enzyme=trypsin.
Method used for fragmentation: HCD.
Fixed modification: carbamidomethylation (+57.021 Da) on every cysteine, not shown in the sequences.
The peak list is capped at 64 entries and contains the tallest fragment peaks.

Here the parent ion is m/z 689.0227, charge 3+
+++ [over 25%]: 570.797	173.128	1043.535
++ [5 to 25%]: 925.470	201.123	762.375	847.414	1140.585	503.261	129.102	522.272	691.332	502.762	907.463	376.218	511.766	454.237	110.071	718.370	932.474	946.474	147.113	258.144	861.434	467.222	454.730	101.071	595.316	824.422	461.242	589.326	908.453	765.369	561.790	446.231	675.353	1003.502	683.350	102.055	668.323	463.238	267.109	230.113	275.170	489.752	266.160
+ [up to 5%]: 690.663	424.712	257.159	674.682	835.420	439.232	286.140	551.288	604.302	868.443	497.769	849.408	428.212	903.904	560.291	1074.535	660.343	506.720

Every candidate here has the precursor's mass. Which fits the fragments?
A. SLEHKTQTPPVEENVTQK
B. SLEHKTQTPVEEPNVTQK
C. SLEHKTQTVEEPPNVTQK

Option A. Matched b and y ions: 20 for A, 16 for B and 13 for C.

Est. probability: 99%
Annotated peaks: 147.113: y1; 275.170: y2; 376.218: y3; 589.326: y5; 718.370: y6; 847.414: y7; 946.474: y8; 1043.535: y9; 522.272: y9^2+; 1140.585: y10; 570.797: y10^2+; 868.443: y15^2+; 201.123: b2; 467.222: b4; 595.316: b5; 824.422: b7; 925.470: b8; 463.238: b8^2+; 511.766: b9^2+; 560.291: b10^2+; 129.102: y1-H2O; 257.159: y2-H2O; 258.144: y2-NH3; 561.790: y10-H2O^2+; 907.463: b8-H2O; 908.453: b8-NH3; 454.237: b8-H2O^2+; 454.730: b8-NH3^2+; 502.762: b9-H2O^2+; 551.288: b10-H2O^2+; 173.128: a2; 683.350: prec-NH3^3+; 230.113: internal-TQ; 266.160: internal-HK; 267.109: internal-EH; 428.212: internal-TQTP; 668.323: internal-PVEENV; 101.071: Q immonium; 102.055: E immonium; 110.071: H immonium